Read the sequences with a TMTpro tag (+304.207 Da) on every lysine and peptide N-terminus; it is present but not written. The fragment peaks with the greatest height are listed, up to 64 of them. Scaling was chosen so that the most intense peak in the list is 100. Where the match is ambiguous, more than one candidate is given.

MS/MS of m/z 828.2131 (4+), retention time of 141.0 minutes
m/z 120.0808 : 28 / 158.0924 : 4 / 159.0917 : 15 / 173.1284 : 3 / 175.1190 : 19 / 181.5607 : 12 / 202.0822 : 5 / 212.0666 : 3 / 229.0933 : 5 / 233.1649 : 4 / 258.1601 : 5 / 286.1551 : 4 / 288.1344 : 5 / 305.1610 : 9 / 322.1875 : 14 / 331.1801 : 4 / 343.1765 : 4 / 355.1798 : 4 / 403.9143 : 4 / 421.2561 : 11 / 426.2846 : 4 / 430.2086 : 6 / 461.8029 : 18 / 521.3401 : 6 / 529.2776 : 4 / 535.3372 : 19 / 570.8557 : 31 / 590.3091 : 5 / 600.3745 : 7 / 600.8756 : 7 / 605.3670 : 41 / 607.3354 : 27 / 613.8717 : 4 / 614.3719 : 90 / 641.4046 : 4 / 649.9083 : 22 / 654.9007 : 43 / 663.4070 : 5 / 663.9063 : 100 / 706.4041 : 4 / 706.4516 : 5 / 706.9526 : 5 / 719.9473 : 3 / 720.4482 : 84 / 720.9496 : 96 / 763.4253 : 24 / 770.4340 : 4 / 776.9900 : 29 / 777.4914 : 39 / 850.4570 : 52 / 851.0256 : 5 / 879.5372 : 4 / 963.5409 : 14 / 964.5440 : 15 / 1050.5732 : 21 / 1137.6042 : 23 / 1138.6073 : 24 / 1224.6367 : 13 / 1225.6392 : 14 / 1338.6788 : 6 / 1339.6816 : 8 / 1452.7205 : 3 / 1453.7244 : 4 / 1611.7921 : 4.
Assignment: KNAFASVILFGTNNSSSISGVWVFR (0.99)
Modified residues: only the fixed ones
Calculated monoisotopic mass: 3308.8167 Da
Error: +2.0 ppm
Matched intensity: 88%
Backbone bonds with an ion: 21 of 24
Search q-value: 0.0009
Species: Homo sapiens
Residues whose order the peaks leave open: K1-N2, F10-T12
Peak annotations: 120.08 F immonium, 158.09 y1-NH3, 159.09 W immonium, 175.12 y1, 202.08 int(NS), 229.09 int(NN), 258.16 int(VW-CO), 286.16 int(VW), 305.16 y2-NH3, 322.19 y2, 343.18 int(GVW), 421.26 y3, 426.28 b2^2, 430.21 int(SGVW), 461.80 b3^2, 535.34 b4^2, 570.86 b5^2, 590.31 y4-NH3, 605.37 b6-H2O^2, 607.34 y4, 614.37 b6^2, 654.90 b7-H2O^2, 663.91 b7^2, 706.40 y5, 720.45 b8^2, 720.95 b8^2 M+1, 763.43 y6, 776.99 b9^2, 777.49 b9^2 M+1, 850.46 y7, 963.54 y8, 964.54 y8 M+1, 1050.57 y9, 1137.60 y10, 1138.61 y10 M+1, 1224.64 y11, 1225.64 y11 M+1, 1338.68 y12, 1339.68 y12 M+1, 1452.72 y13, 1453.72 y13 M+1

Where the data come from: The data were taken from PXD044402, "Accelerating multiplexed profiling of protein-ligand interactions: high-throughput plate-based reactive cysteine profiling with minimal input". Sampled organism(s): Homo sapiens. Recorded for this sample: strain: HEK293T; material: cell lysate; extract: DBIA-labelled cysteine peptides, streptavidin enrichment. enzyme=trypsin. Note that the data were acquired on Orbitrap Eclipse with HCD fragmentation.